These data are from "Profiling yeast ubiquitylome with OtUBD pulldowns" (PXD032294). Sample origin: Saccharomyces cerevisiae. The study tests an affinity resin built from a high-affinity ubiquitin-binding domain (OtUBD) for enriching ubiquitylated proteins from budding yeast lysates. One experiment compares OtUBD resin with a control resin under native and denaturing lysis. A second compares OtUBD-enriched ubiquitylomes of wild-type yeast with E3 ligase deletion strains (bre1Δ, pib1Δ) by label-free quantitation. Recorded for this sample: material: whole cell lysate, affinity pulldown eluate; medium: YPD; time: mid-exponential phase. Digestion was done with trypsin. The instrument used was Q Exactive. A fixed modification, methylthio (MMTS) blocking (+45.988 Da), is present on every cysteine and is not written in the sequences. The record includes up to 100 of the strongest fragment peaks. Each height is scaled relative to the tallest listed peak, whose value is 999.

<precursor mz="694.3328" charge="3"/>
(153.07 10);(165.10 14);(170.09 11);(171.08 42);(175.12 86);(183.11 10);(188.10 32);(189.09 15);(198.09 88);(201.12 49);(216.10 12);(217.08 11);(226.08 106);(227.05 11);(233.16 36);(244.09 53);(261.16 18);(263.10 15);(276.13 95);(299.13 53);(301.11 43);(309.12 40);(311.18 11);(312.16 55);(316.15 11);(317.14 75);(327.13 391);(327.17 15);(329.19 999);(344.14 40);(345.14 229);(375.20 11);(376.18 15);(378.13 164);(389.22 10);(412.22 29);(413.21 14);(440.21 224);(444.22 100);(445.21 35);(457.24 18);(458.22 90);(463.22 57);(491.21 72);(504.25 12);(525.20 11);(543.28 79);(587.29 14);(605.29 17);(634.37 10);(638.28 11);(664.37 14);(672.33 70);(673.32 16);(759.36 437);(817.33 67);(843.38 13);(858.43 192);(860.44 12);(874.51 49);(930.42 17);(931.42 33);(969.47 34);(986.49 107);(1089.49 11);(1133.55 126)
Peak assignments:
| m/z | ion |
|---|---|
| 165.10 | y3++ |
| 175.12 | y1 |
| 189.09 | internal SE-CO |
| 216.10 | a2 |
| 217.08 | internal SE |
| 226.08 | b2-H2O |
| 233.16 | internal LF-CO |
| 244.09 | b2 |
| 261.16 | internal LF |
| 263.10 | internal FD |
| 276.13 | internal FQ |
| 311.18 | y3-H2O |
| 312.16 | y3-NH3 |
| 316.15 | internal VSE |
| 317.14 | a3 |
| 327.13 | b3-H2O |
| 329.19 | y3 |
| 344.14 | internal DDI |
| 345.14 | b3 |
| 375.20 | internal FQV |
| 376.18 | internal LFD |
| 378.13 | internal FDD |
| 389.22 | internal IFQ |
| 440.21 | b4-H2O |
| 444.22 | y4 |
| 458.22 | b4 |
| 491.21 | internal LFDD |
| 543.28 | y5 |
| 605.29 | b5 |
| 672.33 | y6 |
| 759.36 | y7 |
| 817.33 | b7-H2O |
| 858.43 | y8 |
| 930.42 | b8-H2O |
| 986.49 | y9 |
| 1133.55 | y10 |
Peptide call: (ac)-SNTLFDDIFQVSEVDPGR
Confidence: almost certain
Modified residues: acetylation on the N-terminus; Monoisotopic mass: 2079.9749 Da; Precursor error: +0.8 ppm; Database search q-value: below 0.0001; Precursor neutral mass: 2079.977 Da; Residues the ladder does not order: S1-N2, D6-I8, P16-G17